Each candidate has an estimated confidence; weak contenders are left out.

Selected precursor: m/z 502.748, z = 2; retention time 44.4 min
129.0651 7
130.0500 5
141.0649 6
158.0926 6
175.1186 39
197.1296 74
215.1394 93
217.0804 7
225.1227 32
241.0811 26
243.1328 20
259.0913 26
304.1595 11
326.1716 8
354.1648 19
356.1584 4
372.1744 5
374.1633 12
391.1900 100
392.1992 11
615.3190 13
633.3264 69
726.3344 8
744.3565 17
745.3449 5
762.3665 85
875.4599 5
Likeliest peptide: ELEELSER (confidence 50%); alternatively ELEEISER (confidence 50%)
Neutral mass: 1003.481 Da
Peak assignments (top candidate):
158.0926	y1-NH3
175.1186	y1
215.1394	a2
217.0804	internal-SE
225.1227	b2-H2O
241.0811	internal-EE-H2O
243.1328	b2
259.0913	internal-EE
304.1595	y2
354.1648	b3-H2O
372.1744	b3
374.1633	y3-NH3
391.1900	y3
615.3190	y5-H2O
633.3264	y5
744.3565	y6-H2O
745.3449	y6-NH3
762.3665	y6
875.4599	y7

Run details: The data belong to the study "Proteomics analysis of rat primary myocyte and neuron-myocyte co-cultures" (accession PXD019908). Sample organism: Rattus norvegicus. Sample conditions: material: neonatal cardiomyocyte and sympathetic neuron co-culture cells; treatment: co-culture with sympathetic stellate neurons. The enzyme used for digestion was trypsin. MS/MS acquired on Q Exactive.